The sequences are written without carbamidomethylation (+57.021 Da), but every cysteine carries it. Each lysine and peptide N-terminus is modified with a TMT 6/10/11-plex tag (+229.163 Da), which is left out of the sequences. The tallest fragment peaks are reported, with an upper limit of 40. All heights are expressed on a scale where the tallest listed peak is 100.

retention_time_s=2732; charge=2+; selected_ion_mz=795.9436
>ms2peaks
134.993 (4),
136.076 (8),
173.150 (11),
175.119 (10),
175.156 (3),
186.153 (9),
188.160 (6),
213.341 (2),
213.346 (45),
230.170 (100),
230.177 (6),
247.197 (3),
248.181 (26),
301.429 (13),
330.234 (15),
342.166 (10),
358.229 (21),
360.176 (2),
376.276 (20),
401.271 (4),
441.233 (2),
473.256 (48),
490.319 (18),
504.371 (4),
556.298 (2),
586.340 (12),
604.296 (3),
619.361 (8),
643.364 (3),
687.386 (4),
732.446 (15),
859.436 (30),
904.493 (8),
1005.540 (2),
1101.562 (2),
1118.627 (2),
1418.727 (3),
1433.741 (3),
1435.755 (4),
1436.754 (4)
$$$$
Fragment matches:
tag ion 230.170
a1 330.234
b1 358.229
y1 376.276
b2 473.256
y2 490.319
b3 586.340
y3 619.361
b4 687.386
y4 732.446
b6 859.436
y6 904.493
y7 1005.540
b8 1101.562
y8 1118.627
Interpretation: QDLTGDLENK, probability 0.99
Calculated monoisotopic mass: 1589.8666 Da
Explained intensity: 62%
Backbone bonds with an ion: 8 of 9
From protein: TBC1 domain family member 31 (Tbc1d31, Q6NXY1)
Location: 393-402
Protein's organism: Mus musculus
Measured neutral mass: 1589.873 Da

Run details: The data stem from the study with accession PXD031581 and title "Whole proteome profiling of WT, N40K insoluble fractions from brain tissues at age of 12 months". The sample was taken from Mus musculus. Experimental condition: run type: fraction series; material: hippocampus; time: 12 months of age; extract: RIPA-insoluble fraction (8 M urea, 2% SDS); tmt mix: wild type and N40K transgenic; fraction: 30. Digestion: trypsin. Acquisition: HCD on Q Exactive HF.